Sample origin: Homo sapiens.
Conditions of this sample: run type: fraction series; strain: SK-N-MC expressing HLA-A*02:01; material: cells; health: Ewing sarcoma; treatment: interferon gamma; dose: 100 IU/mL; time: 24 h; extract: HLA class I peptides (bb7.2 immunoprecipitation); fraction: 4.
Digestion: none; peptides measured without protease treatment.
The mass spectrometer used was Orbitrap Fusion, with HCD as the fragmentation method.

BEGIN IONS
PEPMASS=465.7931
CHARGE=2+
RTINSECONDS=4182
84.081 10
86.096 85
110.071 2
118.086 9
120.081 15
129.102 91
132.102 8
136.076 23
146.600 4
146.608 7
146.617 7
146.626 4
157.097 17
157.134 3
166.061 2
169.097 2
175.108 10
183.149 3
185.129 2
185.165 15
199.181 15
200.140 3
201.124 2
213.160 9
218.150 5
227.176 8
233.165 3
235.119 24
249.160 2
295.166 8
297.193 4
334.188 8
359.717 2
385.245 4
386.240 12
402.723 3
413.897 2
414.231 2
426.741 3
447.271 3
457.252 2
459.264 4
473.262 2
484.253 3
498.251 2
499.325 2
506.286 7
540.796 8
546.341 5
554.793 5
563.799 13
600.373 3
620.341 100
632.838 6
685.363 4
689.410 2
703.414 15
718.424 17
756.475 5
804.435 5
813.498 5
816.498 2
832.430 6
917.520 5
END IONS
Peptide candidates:
1) VLPHVPLGV (confidence 99%)
Formula: C45H75N11O10; Calculated mass: 929.5698 Da; Error: +1.9 ppm; Matched intensity: 29%; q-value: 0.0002; Source protein: Lipid droplet-regulating VLDL assembly factor AUP1 (AUP1, Q9Y679); Measured neutral mass: 929.572 Da
Labelled peaks: 86.10 (L/I immonium) | 718.42 (y7+) | 157.10 (y2-H2O+) | 185.17 (a2+) | 175.11 (y2+) | 118.09 (y1+) | 213.16 (b2+) | 334.19 (internal PHV) | 756.48 (b7+) | 546.34 (b5+) | 813.50 (b8+) | 385.25 (y4+) | 447.27 (b4+) | 110.07 (H immonium) | 359.72 (y7++)
Probably mixed in: LLGFIPAKA/2 at m/z 465.30, with 218.15 (y2+) | 227.18 (b2+) | 386.24 (y4+) | 499.33 (y5+) | 703.41 (y7+) | 816.50 (y8+)